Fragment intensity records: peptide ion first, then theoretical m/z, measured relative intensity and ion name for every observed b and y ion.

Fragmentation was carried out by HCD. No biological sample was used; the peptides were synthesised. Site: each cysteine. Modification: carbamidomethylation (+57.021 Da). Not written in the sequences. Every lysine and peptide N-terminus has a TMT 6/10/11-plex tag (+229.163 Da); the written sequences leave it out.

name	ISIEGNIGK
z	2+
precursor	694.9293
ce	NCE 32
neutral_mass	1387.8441
No.	Mass	Abund	Annotation
1	343.2543	75.98	b1
2	376.2757	20.00	y1
3	430.2863	45.00	b2
4	433.2972	58.01	y2
5	543.3704	28.00	b3
6	546.3813	20.00	y3
7	660.4242	12.00	y4
8	672.4130	54.00	b4
9	717.4457	66.99	y5
10	729.4344	13.00	b5
11	843.4774	35.01	b6
12	846.4882	47.00	y6
13	956.5614	23.00	b7
14	959.5723	22.00	y7
15	1013.5829	12.00	b8
16	1046.6044	100.00	y8

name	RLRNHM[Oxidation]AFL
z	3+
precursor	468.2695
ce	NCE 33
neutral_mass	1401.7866
No.	Mass	Abund	Annotation
1	132.1019	100.00	y1
2	193.6393	4.94	b1++
3	279.1703	77.78	y2
4	328.2319	12.35	b3++
5	385.2534	45.68	b4++
6	453.7828	69.14	b5++
7	527.3005	32.10	b6++
8	562.8191	46.92	b7++
9	636.3533	24.69	b8++

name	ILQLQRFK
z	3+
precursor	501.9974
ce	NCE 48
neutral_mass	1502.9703
No.	Mass	Abund	Annotation
1	340.2263	3.00	y3++
2	343.2543	100.00	b1
3	376.2757	58.98	y1
4	404.2556	2.00	y4++
5	456.3383	75.98	b2
6	460.7976	3.00	y5++
7	491.3240	3.00	b6++
8	523.3442	37.99	y2
9	524.8269	3.00	y6++
10	581.3689	7.00	y7++
11	584.3969	52.98	b3
12	679.4453	1.00	y3
13	697.4810	9.00	b4
14	807.5038	2.00	y4
15	825.5396	4.00	b5
16	920.5879	2.00	y5
17	1048.6465	2.00	y6
18	1161.7306	1.00	y7